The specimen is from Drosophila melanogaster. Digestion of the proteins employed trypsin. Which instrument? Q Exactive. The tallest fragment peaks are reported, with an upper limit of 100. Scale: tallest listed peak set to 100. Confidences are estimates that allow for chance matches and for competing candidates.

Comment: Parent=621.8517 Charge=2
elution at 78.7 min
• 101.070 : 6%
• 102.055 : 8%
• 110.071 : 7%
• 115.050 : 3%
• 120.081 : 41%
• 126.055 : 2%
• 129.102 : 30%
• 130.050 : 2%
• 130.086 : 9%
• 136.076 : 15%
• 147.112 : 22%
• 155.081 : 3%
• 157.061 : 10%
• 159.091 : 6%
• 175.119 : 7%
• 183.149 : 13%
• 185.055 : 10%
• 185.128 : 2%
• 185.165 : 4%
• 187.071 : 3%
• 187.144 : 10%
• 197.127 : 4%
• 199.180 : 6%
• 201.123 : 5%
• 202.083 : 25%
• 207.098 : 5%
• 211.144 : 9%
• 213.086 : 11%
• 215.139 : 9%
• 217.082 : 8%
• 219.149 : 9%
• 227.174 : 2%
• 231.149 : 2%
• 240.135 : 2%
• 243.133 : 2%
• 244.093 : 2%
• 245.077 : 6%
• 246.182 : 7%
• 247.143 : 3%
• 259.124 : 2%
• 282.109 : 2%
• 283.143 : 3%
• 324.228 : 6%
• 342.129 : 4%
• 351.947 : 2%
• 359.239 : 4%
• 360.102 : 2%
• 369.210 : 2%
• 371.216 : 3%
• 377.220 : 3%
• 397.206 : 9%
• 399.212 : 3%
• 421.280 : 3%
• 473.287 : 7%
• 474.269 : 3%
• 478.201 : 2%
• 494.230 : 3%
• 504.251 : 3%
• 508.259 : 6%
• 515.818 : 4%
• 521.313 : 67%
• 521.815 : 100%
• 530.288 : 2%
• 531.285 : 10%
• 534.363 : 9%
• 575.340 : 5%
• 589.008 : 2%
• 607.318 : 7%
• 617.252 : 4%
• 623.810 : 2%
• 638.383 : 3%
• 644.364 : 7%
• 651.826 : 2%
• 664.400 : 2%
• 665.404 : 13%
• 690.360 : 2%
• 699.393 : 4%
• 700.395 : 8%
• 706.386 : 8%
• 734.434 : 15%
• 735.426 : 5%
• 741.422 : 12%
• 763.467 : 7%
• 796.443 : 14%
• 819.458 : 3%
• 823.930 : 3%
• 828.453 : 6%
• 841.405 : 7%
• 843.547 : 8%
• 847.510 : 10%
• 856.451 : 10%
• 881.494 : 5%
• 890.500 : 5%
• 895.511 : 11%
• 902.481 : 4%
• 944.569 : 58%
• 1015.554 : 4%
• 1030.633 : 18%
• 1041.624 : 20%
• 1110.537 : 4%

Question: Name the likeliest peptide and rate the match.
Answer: SNPPLLIMMVK
ID confidence: 99%

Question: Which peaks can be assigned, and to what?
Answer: 129.10 (y1-H2O+) | 130.09 (y1-NH3+) | 147.11 (y1+) | 185.06 (b2-NH3+) | 202.08 (b2+) | 246.18 (y2+) | 282.11 (b3-NH3+) | 324.23 (internal PLL) | 377.22 (y3+) | 421.28 (internal PPLL) | 508.26 (y4+) | 521.31 (y9++) | 534.36 (internal PPLLI) | 665.40 (internal PPLLIM) | 699.39 (internal PLLIMM) | 734.43 (y6+) | 735.43 (b7+) | 847.51 (y7+) | 944.57 (y8+) | 1041.62 (y9+)
Likely interfering peptide: DQLHIVLAM[Oxidation]SPIGDALR (3+), giving 175.12 (y1+) | 244.09 (b2+) | 359.24 (y3+) | 474.27 (y4+) | 531.29 (y5+) | 607.32 (b5+) | 706.39 (b6+) | 741.42 (y7+) | 828.45 (y8+)